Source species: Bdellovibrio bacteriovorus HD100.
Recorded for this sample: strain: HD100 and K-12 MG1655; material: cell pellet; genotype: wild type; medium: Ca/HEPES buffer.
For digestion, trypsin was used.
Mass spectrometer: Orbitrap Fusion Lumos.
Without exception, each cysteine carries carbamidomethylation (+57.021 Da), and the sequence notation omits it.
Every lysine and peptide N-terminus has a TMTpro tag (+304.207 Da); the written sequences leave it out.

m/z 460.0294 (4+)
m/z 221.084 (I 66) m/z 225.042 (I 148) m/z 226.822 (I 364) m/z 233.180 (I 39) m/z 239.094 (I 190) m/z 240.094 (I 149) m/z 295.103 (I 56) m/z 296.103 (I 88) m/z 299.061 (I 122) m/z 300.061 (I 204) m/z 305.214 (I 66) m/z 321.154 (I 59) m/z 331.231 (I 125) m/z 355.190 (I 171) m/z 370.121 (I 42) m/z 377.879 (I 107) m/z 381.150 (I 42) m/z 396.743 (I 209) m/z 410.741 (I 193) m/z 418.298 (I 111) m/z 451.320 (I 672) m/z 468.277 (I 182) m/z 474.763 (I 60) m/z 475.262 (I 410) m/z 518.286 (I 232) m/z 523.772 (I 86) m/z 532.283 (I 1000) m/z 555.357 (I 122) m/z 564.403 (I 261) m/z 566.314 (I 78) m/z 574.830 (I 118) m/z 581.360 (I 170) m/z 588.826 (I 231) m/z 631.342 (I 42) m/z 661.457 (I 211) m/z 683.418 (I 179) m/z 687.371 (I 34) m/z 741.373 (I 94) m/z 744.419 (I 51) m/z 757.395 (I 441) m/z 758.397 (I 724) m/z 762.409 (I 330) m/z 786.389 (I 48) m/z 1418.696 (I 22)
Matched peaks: 532.283: b6++, 451.320: y1, 475.262: b5++, 564.403: y2, 588.826: b7++, 661.457: y3, 410.741: b4++, 683.418: b3, 355.190: b6+++, 331.231: y3++, 555.357: b2, 418.298: b1, 523.772: b6-NH3++, 305.214: intact tag, 381.150: internal HEN
Leading candidate: IHQHENIPLK
Reliability: 0.99
Other possibilities: none
Modified residues: only the fixed ones | Chemical formula: C71[13C]14H139N19[15N]4O21 | Precursor error: +1.0 ppm | Matched intensity: 46% | Stretches of unproven order: none